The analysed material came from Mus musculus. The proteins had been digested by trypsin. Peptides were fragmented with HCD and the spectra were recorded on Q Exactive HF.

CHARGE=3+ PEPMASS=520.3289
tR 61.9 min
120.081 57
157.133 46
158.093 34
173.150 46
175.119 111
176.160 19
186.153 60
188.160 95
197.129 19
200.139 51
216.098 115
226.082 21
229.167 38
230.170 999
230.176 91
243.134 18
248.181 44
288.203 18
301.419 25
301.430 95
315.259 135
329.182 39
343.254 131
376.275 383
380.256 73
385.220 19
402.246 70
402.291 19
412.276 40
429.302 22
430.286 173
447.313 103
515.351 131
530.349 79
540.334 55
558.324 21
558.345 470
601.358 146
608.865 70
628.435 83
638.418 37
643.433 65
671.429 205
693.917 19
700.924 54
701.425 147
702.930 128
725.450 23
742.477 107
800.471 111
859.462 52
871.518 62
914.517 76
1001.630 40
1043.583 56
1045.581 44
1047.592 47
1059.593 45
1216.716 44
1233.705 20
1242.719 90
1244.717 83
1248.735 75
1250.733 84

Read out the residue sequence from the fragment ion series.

Precursor at m/z 520.3289 and 3+, hence neutral mass 1557.965 Da.

y series read C-terminus first; origin at water plus a proton (19.018):
y1 376.275: +357.257 = K(+229.16)
y? 1001.630: +625.355 = residues left unassigned
y? 1216.716: +215.086 = maybe N + T, or Q + S; order not shown
MH+ - last y ion: 342.26 = L/I with the terminal +229.16

From the N-terminus, the b series, with one proton (1.007) as its origin:
b1 343.254: +342.247 = L/I with the terminal +229.16
b2 430.286: +87.032 = S
b3 558.345: +128.059 = Q
b4 671.429: +113.084 = L/I
b5 800.471: +129.042 = E
b6 914.517: +114.046 = N
Final b -> MH+ less water: 626.44 = residues left unassigned

The complement of y 376.275 lies 269.19 from b 914.517: maybe L/I + R; order not shown

Result: (tmt)-LSQLEN<269.19>K(tmt), incomplete where a mass is shown. L stands for leucine or isoleucine, which have the same mass.

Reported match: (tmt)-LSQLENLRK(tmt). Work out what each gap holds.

- LR: calculated 269.185, observed 269.19
Total: 1557.961 Da calculated, 1557.965 Da from the precursor.

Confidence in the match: confident, 99%
Annotated peaks:
376.275: y1
380.256: y4++
1001.630: y6
1216.716: y8
608.865: y8++
343.254: b1
430.286: b2
558.345: b3
671.429: b4
800.471: b5
914.517: b6
515.351: y2-NH3
628.435: y3-NH3
742.477: y4-NH3
871.518: y5-NH3
412.276: b2-H2O
540.334: b3-H2O
315.259: a1
402.291: a2
530.349: a3
643.433: a4
216.098: internal SQ
243.134: internal LE
329.182: internal SQL
230.170: intact tag